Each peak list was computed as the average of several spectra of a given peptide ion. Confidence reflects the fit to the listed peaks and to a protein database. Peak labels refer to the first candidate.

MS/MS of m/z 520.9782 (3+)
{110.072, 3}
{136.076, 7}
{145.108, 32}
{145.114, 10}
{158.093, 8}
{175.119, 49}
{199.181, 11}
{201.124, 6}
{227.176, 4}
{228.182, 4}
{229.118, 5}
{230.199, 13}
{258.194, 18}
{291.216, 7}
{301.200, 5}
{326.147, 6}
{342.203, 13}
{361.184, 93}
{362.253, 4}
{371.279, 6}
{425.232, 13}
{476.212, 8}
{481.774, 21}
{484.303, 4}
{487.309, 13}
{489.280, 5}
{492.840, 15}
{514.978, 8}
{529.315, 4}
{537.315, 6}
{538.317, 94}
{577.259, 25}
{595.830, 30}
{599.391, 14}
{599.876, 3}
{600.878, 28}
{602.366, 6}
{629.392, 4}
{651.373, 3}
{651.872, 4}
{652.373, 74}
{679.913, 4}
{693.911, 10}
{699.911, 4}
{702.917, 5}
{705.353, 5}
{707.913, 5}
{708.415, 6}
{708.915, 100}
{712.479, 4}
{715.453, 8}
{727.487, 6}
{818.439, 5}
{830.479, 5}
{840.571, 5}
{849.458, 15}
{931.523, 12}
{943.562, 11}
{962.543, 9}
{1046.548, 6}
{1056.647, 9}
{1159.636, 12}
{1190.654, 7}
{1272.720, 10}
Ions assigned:
145.108  intact tag
158.093  y1-NH3
175.119  y1
199.181  int. IL-CO
201.124  int. LD-CO
227.176  int. IL
229.118  int. LD
230.199  a1
258.194  b1
342.203  int. LDI
361.184  y3
371.279  b2
425.232  y6++
476.212  y4
481.774  y7++
489.280  int. K[+144.1021]TD
492.840  b6++
514.978  precursor-H2O+++
529.315  y8-H2O++
538.317  y8++
577.259  y5
595.830  y9++
599.391  b4
600.878  b8++
602.366  int. LK[+144.1021]TD
629.392  b9++
652.373  y10++
693.911  b10++
712.479  b5
849.458  y6
962.543  y7
1190.654  y9
Likeliest peptide: [+144.1021]-ILDILK[+144.1021]TDGER (prob. 0.99)
Modifications: an iTRAQ 4-plex tag on the N-terminus and an iTRAQ 4-plex tag on K6 | Share of listed intensity explained: 69% | Backbone bonds with an ion: 10 of 10

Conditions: Material from Plasmodium falciparum was analysed. Note that fragmentation was by HCD.